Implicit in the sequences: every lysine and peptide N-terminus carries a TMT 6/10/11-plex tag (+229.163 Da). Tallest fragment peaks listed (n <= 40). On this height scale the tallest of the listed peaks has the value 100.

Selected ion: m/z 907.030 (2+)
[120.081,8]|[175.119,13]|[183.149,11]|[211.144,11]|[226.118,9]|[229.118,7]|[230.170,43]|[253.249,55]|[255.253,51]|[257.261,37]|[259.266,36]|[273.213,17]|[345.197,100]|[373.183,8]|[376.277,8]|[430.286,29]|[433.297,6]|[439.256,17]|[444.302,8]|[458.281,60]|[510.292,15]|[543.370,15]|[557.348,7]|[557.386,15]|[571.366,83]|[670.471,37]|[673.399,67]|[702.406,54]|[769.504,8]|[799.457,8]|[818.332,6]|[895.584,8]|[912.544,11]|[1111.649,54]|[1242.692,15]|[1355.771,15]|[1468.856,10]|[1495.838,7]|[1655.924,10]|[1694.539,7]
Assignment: DILMPIIDAVLTGGR (prob. 99%)
PTMs: only the fixed ones | Share of listed intensity explained: 66% | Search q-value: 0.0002 | Protein: LanC-like protein gcl1 (KIW84_052735, A0A9D4WQT3) | Taxon: Pisum sativum | Measured neutral mass: 1812.045 Da
Fragment matches: 175.119 is y1 | 673.399 is y7 | 1111.649 is y11 | 1242.692 is y12 | 1355.771 is y13 | 1468.856 is y14 | 345.197 is b1 | 458.281 is b2 | 571.366 is b3 | 702.406 is b4 | 799.457 is b5 | 912.544 is b6 | 373.183 is y4-NH3 | 430.286 is a2 | 543.370 is a3 | 183.149 is internal PI-CO | 211.144 is internal PI | 229.118 is internal ID | 439.256 is internal PIID | 510.292 is internal PIIDA | 230.170 is tag ion

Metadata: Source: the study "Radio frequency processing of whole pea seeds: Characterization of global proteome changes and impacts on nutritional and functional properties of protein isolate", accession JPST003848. The sample was sourced from Lathyrus oleraceus subsp. oleraceus. Sample details: material: seed protein isolate. Proteolytic enzyme: trypsin. The mass spectrometer was Q Exactive.